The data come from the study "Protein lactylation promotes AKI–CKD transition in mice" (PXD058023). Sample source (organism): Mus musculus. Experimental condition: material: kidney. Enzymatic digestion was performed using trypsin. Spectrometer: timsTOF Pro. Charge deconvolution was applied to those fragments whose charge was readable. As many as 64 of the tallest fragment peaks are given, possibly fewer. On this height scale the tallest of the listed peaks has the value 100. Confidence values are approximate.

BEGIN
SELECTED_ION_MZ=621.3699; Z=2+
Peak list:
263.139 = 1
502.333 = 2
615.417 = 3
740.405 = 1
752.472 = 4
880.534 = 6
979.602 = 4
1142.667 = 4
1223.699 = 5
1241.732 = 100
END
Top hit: VYVQHLLK[hydroxyisobutyryl]R
Reliability: 0.85
Runners-up: none of these (0.15)
Mods: hydroxyisobutyrylation on K8
Monoisotopic mass: 1240.7292 Da
Precursor error: -3.2 ppm
Intensity explained: 96%
Cleavages seen: 6 of 8
Protein: NADPH--cytochrome P450 reductase (Por, P37040)
Position in protein: 603-611
Organism: Mus musculus
Measured neutral mass: 1240.725 Da
Stretches of unproven order: L7-R9
Matched peaks: 502.333 y3, 615.417 y4, 752.472 y5, 880.534 y6, 979.602 y7, 1142.667 y8, 263.139 b2, 740.405 b6, 1241.732 parent